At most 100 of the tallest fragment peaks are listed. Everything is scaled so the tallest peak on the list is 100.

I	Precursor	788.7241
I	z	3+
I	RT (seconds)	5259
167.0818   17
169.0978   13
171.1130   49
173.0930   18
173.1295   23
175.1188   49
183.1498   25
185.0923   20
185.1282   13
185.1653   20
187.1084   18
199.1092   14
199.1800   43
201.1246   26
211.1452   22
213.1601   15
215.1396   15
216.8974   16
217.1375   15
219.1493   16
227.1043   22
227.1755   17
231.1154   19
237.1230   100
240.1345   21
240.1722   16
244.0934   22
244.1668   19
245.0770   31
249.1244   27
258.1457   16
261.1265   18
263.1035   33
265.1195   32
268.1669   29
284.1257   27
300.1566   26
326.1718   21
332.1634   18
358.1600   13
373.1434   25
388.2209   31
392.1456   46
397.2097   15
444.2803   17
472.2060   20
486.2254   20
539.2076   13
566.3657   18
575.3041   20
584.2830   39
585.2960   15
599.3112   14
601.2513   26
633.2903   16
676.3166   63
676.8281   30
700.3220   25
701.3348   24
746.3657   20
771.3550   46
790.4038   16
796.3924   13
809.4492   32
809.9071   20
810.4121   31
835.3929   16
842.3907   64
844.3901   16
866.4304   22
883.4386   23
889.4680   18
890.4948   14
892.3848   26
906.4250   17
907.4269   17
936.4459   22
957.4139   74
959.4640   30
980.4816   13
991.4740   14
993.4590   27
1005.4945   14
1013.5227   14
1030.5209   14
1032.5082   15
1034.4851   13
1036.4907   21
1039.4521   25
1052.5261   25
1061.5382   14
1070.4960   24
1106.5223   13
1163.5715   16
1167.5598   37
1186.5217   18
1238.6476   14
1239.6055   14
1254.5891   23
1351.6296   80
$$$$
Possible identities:
1) LLQDEFPGIPSPLDAAVEC(cam)HR - firm, 99%
Modifications: carbamidomethylation on C19 | Mass error: -3.2 ppm | Bonds covered: 14 of 20 | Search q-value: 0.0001 | Protein: Hemopexin (HPX, P02790) | Location: 131-151 | Stretches of unproven order: Q3-E5, P7-I9, C19-H20
Ion assignments: 175.1188 (y1), 472.2060 (y3), 601.2513 (y4), 700.3220 (y5), 771.3550 (y6), 842.3907 (y7), 957.4139 (y8), 1070.4960 (y9), 1167.5598 (y10), 584.2830 (y10^2), 1254.5891 (y11), 1351.6296 (y12), 676.3166 (y12^2), 809.9071 (y15^2), 883.4386 (y16^2), 227.1755 (b2), 599.3112 (b5), 746.3657 (b6), 1013.5227 (b9), 199.1800 (a2), 268.1669 (int. PGI), 300.1566 (int. LDA), 326.1718 (int. PLD), 392.1456 (int. DEF), 397.2097 (int. PLDA), 810.4121 (y15^2 isotope)

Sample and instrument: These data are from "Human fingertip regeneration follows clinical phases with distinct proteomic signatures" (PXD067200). Taxonomy: Homo sapiens. Sample details: material: wound fluid; clinical group: fingertip amputation wound; treatment: silicone finger cap. Digestion of the proteins employed trypsin. The data come from Q Exactive HF.